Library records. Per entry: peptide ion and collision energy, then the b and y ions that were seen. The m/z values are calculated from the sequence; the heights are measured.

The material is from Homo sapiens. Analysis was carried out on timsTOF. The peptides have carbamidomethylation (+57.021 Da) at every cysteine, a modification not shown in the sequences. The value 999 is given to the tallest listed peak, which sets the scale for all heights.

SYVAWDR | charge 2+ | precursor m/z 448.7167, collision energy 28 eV
[350.171,278] b3
[421.208,388] b4
[476.225,64] y3
[547.262,826] y4
[646.331,999] y5
[809.394,365] y6

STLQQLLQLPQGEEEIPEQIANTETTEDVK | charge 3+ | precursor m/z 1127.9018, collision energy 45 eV
[361.208,410] y3
[430.230,458] b4
[490.251,297] y4
[558.288,369] b5
[591.298,422] y5
[610.804,333] y11^2
[671.372,999] b6
[674.833,422] y12^2
[692.346,541] y6
[784.456,708] b7
[787.881,975] y14^2
[821.389,303] y7
[844.423,410] y15^2
[912.515,553] b8
[922.436,476] y8
[1025.599,993] b9
[1036.479,565] y9
[1066.498,137] y19^2
[1107.516,244] y10
[1122.652,125] b10
[1130.527,256] y20^2
[1179.053,226] y21^2
[1220.600,309] y11
[1235.595,274] y22^2
[1299.625,285] y23^2
[1348.659,606] y12
[1412.709,339] y25^2
[1574.754,59] y14

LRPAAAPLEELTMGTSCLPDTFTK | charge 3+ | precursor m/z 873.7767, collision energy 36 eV
[460.272,359] b9^2
[491.239,604] y8^2
[509.319,413] b5
[524.793,455] b10^2
[580.357,604] b6
[581.335,479] b11^2
[613.790,317] y11^2
[631.859,999] b12^2
[679.310,550] y12^2
[697.379,801] b13^2
[708.356,891] y6
[725.890,497] b14^2
[729.834,359] y13^2
[776.414,544] b15^2
[790.493,281] b8
[819.930,377] b16^2
[821.440,479] y7
[919.536,616] b9
[956.487,293] b18^2
[981.471,251] y8
[1048.579,132] b10
[1068.503,287] y9
[1091.524,437] y20^2
[1113.051,383] b21^2
[1161.663,365] b11
[1169.551,305] y10
[1226.572,257] y11

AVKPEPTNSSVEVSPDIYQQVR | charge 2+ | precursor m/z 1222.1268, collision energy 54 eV
[525.303,444] b5
[806.452,999] y6
[924.479,345] b9
[1018.532,542] y8
[1110.579,271] b11
[1204.632,567] y10

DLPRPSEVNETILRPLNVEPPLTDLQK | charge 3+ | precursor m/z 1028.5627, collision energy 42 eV
[388.255,588] y3
[482.272,479] b4
[503.282,301] y4
[795.400,479] b7
[911.520,616] y8
[1087.084,999] b19^2
[1348.716,657] b24^2

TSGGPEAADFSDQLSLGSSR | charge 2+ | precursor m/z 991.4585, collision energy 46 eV
[303.130,264] b4
[400.183,198] b5
[406.204,575] y4
[519.289,594] y5
[529.225,999] b6
[600.262,933] b7
[606.321,500] y6
[671.299,659] b8
[719.405,170] y7
[786.326,565] b9
[847.463,650] y8
[962.490,688] y9
[1049.522,339] y10
[1311.618,339] y12
[1382.655,424] y13

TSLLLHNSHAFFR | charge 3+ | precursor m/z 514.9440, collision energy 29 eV
[302.171,207] b3
[322.187,240] y2
[415.255,253] b4
[439.717,311] y7^2
[469.256,410] y3
[508.246,526] y8^2
[528.339,361] b5
[540.293,609] y4
[564.789,609] y9^2
[621.331,398] y10^2
[665.398,303] b6
[677.352,124] y5
[677.873,589] y11^2
[721.389,216] y12^2
[764.384,361] y6
[779.441,274] b7
[878.427,999] y7
[1015.486,228] y8
[1128.570,236] y9